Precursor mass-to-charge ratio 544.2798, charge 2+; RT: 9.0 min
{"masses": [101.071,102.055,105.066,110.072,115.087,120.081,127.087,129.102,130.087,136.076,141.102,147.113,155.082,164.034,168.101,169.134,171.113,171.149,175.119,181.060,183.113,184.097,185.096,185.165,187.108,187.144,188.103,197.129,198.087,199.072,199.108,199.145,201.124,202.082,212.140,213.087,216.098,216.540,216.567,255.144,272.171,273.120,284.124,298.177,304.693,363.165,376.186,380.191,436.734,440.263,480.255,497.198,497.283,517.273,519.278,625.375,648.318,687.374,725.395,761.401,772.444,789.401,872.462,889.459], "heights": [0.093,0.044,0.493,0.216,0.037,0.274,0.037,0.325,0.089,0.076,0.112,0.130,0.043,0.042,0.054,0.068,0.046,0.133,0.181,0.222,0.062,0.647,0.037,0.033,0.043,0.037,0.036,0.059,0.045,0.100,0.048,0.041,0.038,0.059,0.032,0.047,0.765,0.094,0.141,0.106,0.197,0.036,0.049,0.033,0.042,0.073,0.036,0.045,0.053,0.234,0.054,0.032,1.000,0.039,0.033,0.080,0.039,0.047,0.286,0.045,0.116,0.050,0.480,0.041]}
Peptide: SQFK(+100.02)GPAPR
Reliability: firm
Not ruled out: none in contention
Modified residues: succinylation on K4
Formula: C48H74N14O15
Intensity explained: 49%
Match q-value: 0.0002
Observed mass: 1086.545 Da
Order not fixed by the main ion series: S1-Q2, P6-A7
Peak annotations:
imm Q	101.07
imm F	120.08
internal GP-CO	127.09
internal GP	155.08
y1	175.12
a2	188.10
b2-H2O	198.09
b2-NH3	199.07
b2	216.10
y2-NH3	255.14
y2	272.17
b3	363.17
internal FK(+100.02)	376.19
y7++	436.73
y4	440.26
y5-NH3	480.26
y5	497.28
y6	725.40
y7	872.46

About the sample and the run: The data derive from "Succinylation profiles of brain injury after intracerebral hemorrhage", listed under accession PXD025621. The origin of the sample is Mus musculus. The study asks how lysine succinylation of brain proteins changes after intracerebral hemorrhage in mice. Hemorrhage was induced by collagenase injection into the left striatum, with saline-injected sham controls. Brain tissue was taken 3 days later for label-free quantitative succinylproteomics, with three biological replicates per group. Conditions of this sample: strain: C57BL/6; material: brain tissue; treatment: sham (saline injection); time: 3 days after surgery; extract: succinyllysine-enriched peptides. Enzymatic digestion was performed using trypsin. Instrument and fragmentation method: Q Exactive HF, HCD.